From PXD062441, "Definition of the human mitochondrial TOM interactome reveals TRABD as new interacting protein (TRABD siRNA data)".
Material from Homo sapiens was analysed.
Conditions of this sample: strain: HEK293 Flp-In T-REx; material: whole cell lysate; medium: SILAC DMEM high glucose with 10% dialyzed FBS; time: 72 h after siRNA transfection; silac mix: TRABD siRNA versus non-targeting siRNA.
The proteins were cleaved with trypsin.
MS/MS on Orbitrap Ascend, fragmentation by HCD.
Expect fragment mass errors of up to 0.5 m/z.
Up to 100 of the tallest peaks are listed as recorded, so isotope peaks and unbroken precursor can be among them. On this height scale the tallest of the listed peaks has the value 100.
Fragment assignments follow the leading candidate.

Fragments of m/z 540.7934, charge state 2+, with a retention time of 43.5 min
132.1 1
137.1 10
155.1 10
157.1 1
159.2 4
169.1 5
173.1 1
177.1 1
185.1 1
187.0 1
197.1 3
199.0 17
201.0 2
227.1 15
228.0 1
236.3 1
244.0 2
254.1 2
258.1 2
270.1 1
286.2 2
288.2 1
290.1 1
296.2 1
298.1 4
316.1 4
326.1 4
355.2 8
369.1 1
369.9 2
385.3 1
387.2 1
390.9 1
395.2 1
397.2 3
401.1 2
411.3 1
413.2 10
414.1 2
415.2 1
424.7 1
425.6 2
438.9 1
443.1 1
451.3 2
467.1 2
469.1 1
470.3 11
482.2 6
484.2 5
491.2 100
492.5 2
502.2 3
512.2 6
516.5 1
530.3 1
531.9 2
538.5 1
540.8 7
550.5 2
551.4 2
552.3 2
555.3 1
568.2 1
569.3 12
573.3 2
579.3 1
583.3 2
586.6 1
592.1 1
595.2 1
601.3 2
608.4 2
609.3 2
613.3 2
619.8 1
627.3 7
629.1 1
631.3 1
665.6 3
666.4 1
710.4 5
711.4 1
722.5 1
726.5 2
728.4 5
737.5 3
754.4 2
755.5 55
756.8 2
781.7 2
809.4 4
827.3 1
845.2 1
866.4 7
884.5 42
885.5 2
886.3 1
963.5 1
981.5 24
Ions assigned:
mz,ion
155.1,y1 +K[Label:13C(6)15N(2)]
254.1,y2 +V
355.2,y3 +T
470.3,y4 +D
569.3,y5 +V
755.5,y6 +W
884.5,y7 +E
981.5,y8 +P
491.2,y8 2+
197.1,b2 +VP
326.1,b3 +E
512.2,b4 +W
726.5,b6 +VD
137.1,y1-H2O
551.4,y5-H2O
737.5,y6-H2O
866.4,y7-H2O
809.4,b7-H2O
169.1,a2
298.1,a3
159.2,immonium W
885.5,y7 13C
Match: VPEWVDTVK[Label:13C(6)15N(2)]
Confidence: high, 99%
Alternative assignments: n/a
PTMs: a heavy SILAC label on K9 | Elemental formula: C44[13C]6H77N9[15N]2O15 | Theoretical neutral mass: 1079.5743 Da | Explained intensity: 64% | Bond coverage: 8 of 8 | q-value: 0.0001